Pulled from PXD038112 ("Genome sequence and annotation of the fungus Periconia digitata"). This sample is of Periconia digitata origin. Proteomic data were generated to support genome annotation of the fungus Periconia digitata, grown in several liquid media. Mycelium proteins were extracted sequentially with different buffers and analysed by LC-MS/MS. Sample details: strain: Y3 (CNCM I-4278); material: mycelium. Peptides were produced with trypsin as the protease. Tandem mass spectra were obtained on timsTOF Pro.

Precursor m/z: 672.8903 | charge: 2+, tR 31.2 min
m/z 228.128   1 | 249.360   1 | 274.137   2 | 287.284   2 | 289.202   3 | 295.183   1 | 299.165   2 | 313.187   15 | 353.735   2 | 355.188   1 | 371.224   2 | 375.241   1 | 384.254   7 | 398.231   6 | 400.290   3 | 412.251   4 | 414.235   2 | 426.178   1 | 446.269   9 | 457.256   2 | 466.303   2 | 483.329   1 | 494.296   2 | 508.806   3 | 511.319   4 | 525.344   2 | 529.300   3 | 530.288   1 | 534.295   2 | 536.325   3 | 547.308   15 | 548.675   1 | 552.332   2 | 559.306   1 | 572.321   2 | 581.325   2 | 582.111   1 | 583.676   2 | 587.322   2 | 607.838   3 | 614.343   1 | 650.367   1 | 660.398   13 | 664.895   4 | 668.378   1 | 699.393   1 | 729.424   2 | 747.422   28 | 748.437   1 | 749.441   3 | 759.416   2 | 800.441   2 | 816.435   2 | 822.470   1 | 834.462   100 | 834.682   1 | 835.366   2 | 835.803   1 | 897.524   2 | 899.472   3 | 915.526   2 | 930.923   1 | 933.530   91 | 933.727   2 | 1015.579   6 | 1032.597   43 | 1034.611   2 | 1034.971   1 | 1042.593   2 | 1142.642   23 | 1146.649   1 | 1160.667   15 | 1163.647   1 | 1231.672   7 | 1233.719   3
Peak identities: y8 = 834.462, y9 = 933.530, y10 = 1032.597, y7 = 747.422, y11-H2O = 1142.642, b3 = 313.187, y5 = 547.308, y11 = 1160.667, y6 = 660.398, y4 = 446.269, y10-NH3 = 1015.579, b5 = 511.319, b4 = 412.251, y5-H2O = 529.300, y12-NH3^2 = 607.838, y7-H2O = 729.424, QVVS internal = 414.235, y9-H2O = 915.526, VSS internal = 274.137, y11-NH3^2 = 572.321, b6-NH3 = 581.325, b5-NH3 = 494.296, a5 = 483.329, y5-NH3 = 530.288
Possible sequences: {"IAQVVSSITASLR": "confident, 99%"}
PTMs: none
Chemical formula: C58H105N17O19
Monoisotopic mass: 1343.7773 Da
Precursor error: -8.3 ppm
Bonds covered: 8 of 12
Protein: Tubulin alpha chain (PDIGIT_LOCUS4199, A0A9W4XSH8)
Location: 329-341
Species: Periconia digitata
Cleavage: one end was not made by the enzyme
Order taken from the database: I1-A2, A10-R13